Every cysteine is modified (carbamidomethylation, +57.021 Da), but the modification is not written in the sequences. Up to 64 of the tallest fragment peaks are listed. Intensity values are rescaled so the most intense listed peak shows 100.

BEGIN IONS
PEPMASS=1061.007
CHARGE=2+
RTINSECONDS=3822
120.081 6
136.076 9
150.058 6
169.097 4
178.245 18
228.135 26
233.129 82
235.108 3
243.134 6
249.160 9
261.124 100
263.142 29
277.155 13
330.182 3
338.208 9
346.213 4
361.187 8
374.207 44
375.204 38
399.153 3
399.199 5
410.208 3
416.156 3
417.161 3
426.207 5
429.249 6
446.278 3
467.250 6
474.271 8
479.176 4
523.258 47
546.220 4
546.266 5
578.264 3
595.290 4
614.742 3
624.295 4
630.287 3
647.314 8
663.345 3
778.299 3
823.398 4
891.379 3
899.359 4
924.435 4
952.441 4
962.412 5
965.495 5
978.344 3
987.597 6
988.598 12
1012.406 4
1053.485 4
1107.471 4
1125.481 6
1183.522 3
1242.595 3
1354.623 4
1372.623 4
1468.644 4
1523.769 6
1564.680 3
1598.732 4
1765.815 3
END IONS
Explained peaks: 120.081 [F immonium] | 136.076 [Y immonium] | 150.058 [y1+] | 228.135 [b2+] | 263.142 [y2+] | 361.187 [NFV internal] | 374.207 [IPY internal] | 375.204 [b3+] | 399.199 [NGNI internal] | 410.208 [FVY internal] | 417.161 [ADET internal] | 426.207 [y3+] | 446.278 [a4+] | 474.271 [b4+] | 479.176 [YADE internal] | 523.258 [y4+] | 823.398 [b7+] | 952.441 [b8+] | 1053.485 [b9+] | 1183.522 [b10-NH3+] | 1468.644 [b13-NH3+]
Best candidate: LNFVYADETFNGNIPYLM
Certainty: 99%
Chemical formula: C99H141N21O29S
Calculated monoisotopic mass: 2119.9925 Da
Intensity explained: 40%
Neutral mass: 2119.999 Da

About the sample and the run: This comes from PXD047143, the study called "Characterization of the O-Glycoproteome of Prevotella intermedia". Sample origin: Prevotella intermedia ATCC 25611 = DSM 20706. Conditions of this sample: strain: ATCC 25611. Digestion was done with trypsin. Recorded on Orbitrap Fusion Lumos.